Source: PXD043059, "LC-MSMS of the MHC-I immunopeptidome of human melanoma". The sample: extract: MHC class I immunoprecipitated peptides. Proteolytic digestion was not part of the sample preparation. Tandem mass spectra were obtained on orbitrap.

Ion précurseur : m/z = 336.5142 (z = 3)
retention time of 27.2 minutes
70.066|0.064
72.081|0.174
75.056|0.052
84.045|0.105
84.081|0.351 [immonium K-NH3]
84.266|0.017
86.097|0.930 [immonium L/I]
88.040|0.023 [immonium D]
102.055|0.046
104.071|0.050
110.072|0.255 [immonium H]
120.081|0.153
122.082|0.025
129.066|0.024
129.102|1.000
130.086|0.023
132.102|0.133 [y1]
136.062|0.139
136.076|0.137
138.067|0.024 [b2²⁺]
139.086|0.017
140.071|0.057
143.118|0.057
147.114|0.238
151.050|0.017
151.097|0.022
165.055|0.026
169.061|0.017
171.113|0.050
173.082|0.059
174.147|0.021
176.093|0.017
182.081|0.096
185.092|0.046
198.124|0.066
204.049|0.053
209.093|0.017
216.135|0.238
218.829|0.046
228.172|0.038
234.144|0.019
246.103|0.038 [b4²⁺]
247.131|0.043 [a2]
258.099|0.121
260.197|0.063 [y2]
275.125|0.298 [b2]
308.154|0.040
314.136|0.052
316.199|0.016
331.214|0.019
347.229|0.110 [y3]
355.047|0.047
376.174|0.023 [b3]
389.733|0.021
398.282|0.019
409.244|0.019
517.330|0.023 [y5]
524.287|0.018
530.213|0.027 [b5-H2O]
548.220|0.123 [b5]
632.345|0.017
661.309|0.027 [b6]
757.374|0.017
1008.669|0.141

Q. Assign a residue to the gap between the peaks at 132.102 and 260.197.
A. A gap of 128.095 fits lysine (K), residue mass 128.095.

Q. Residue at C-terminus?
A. Leucine or isoleucine (L/I)

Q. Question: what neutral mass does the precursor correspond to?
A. 1006.521 Da, from (m/z − 1.00728) × 3.

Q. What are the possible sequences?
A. HHTDGLSKI (high)